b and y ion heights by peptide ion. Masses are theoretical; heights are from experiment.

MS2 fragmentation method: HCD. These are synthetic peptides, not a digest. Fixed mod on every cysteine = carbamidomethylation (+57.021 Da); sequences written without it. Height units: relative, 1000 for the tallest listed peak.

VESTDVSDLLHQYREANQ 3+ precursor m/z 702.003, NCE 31
1572.776[6] y13
1473.708[33] y12
1386.676[63] y11
1271.649[55] y10
1158.565[77] y9
1045.481[282] y8
1002.966[48] y17 2+
946.436[32] b9
938.445[667] y16 2+
922.445[28] b16 2+
908.422[226] y7
894.929[104] y15 2+
886.926[25] b15 2+
844.405[205] y14 2+
822.405[35] b14 2+
786.892[89] y13 2+
780.363[290] y6
737.358[64] y12 2+
718.325[106] b7
693.842[35] y11 2+
636.328[99] y10 2+
631.293[20] b6
617.300[111] y5
579.786[25] y9 2+
532.225[90] b5
523.244[404] y8 2+
332.156[10] y3
316.150[169] b3
261.119[112] y2
229.118[1000] b2
147.076[106] y1

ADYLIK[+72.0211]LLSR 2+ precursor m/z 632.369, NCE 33
1077.667[125] y8
914.603[398] y7
889.503[23] b7
801.519[1000] y6
776.419[38] b6
688.435[926] y5
576.303[35] b5
488.319[355] y4
463.219[120] b4
401.263[54] y6 2+
375.235[182] y3
350.135[568] b3
344.721[22] y5 2+
262.151[332] y2
187.071[80] b2
175.119[246] y1

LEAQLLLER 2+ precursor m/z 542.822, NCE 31
971.552[384] y8
842.509[934] y7
771.472[275] y6
668.398[27] b6
643.414[493] y5
555.314[83] b5
530.330[758] y4
417.246[323] y3
314.171[117] b3
304.162[129] y2
243.134[830] b2
175.119[1000] y1

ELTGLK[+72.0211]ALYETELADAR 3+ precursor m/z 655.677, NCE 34
1067.500[277] y9
904.437[317] y8
898.524[114] b8
785.440[163] b7
775.394[505] y7
714.403[75] b6
674.347[284] y6
646.343[73] b11 2+
545.304[471] y5
432.220[275] y4
361.183[144] y3
246.156[1000] y2
243.134[193] b2
181.095[60] y3 2+
175.119[451] y1

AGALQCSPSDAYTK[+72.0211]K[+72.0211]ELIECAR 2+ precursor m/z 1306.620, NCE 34
1964.927[104] b17
441.246[306] b5
313.187[678] b4
246.156[177] y2
200.103[1000] b3
175.119[574] y1
129.066[164] b2

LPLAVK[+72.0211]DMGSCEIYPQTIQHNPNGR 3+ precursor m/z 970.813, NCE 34
1537.787[28] y13
1424.703[261] y12
1261.640[1000] y11
1164.587[94] y10
1084.571[39] b10
1036.528[190] y9
997.539[44] b9
940.517[39] b8
937.955[168] b16 2+
935.481[111] y8
822.397[268] y7
809.477[94] b7
769.397[14] y13 2+
712.855[102] y12 2+
694.450[76] b6
694.338[224] y6
631.323[243] y11 2+
622.804[14] b11 2+
582.797[13] y10 2+
557.279[210] y5
542.789[15] b10 2+
518.768[25] y9 2+
499.273[16] b9 2+
494.334[102] b5
470.762[14] b8 2+
443.236[325] y4
395.265[193] b4
347.673[32] y6 2+
346.183[14] y3
324.228[96] b3
232.140[46] y2
211.144[275] b2
175.119[107] y1

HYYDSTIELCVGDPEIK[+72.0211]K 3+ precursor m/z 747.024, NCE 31
1230.640[37] y10
1122.510[205] b9
1009.426[585] b8
969.972[39] y16 2+
957.525[345] y8
880.384[214] b7
858.457[650] y7
825.859[7] b14 2+
801.435[176] y6
767.299[216] b6
719.819[38] b12 2+
686.408[1000] y5
680.345[24] y11 2+
666.252[72] b5
589.356[66] y4
579.220[58] b4
561.759[28] b9 2+
505.217[209] b8 2+
479.266[51] y8 2+
464.193[43] b3
460.313[163] y3
440.695[81] b7 2+
401.221[21] y6 2+
384.153[21] b6 2+
347.229[419] y2
343.708[46] y5 2+
301.130[420] b2
147.113[245] y1

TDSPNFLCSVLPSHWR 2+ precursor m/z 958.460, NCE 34
1401.710[113] y11
1254.641[194] y10
1141.557[318] y9
981.526[222] y8
795.426[139] y6
682.342[550] y5
498.257[141] y3
217.082[250] b2
175.119[1000] y1

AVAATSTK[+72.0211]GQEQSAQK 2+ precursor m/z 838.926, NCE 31
1435.702[60] y13
1364.665[27] y12
1263.618[329] y11
1176.585[20] y10
1075.538[311] y9
875.422[1000] y8
803.408[182] y15 2+
802.430[85] b8
690.342[101] y6
501.267[48] b6
433.241[57] y4
414.235[76] b5
346.208[120] y3
313.187[292] b4
275.171[175] y2
242.150[693] b3
171.113[497] b2
147.113[518] y1

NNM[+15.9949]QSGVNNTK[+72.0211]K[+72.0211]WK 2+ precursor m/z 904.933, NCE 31
1433.738[202] y11
1305.680[829] y10
1276.559[56] b11
1218.648[490] y9
1161.626[219] y8
1076.443[6] b10
1062.558[949] y7
948.515[322] y6
861.352[55] b8
847.912[62] y13 2+
834.472[230] y5
790.891[13] y12 2+
747.309[154] b7
733.424[251] y4
717.373[23] y11 2+
648.241[44] b6
591.219[54] b5
581.317[15] y8 2+
533.308[992] y3
504.187[118] b4
376.129[751] b3
333.192[1000] y2
229.093[807] b2
147.113[443] y1